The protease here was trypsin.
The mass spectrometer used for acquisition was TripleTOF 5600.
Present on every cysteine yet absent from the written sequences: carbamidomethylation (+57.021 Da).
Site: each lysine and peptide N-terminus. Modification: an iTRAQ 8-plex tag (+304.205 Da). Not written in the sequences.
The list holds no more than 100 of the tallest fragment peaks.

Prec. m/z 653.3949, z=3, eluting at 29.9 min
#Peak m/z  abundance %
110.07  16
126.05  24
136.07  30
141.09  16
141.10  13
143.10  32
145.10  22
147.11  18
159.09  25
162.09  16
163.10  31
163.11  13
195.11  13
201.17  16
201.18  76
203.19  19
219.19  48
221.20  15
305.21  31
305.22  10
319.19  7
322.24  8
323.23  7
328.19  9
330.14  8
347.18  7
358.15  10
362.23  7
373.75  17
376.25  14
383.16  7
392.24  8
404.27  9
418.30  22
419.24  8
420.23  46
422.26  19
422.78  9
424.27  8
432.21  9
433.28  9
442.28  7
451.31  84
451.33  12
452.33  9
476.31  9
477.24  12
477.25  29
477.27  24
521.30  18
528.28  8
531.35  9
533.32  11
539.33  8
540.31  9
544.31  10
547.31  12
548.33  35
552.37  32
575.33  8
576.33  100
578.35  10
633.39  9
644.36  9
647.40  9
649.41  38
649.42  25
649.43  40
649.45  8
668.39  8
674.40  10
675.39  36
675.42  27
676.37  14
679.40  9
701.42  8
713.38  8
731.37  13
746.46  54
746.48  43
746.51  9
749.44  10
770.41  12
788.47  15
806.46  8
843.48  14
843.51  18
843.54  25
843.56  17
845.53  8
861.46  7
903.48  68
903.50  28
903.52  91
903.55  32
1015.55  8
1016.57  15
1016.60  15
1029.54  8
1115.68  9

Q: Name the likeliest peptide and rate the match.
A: DGVVLDLVPPPTK
Match probability: 0.99

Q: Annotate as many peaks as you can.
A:
m/z 451.31: y1 +K
m/z 552.37: y2 +T
m/z 649.42: y3 +P
m/z 746.48: y4 +P
m/z 843.51: y5 +P
m/z 422.26: y5 2+
m/z 420.23: b1 +D
m/z 477.25: b2 +G
m/z 576.33: b3 +V
m/z 675.39: b4 +V
m/z 788.47: b5 +L
m/z 903.50: b6 +D
m/z 1016.60: b7 +L
m/z 1115.68: b8 +V
m/z 633.39: y9-H2O 2+
m/z 392.24: a1
m/z 548.33: a3
m/z 647.40: prec-H2O 3+

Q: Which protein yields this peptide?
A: Oxysterol-binding protein (Ahy_B03g068376, A0A445A9I3), residues 216 to 228 (not unique: other genes encoding it, 1).

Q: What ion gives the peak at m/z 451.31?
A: The peak at m/z 451.31 is y1: the last residue (K), charge 1+.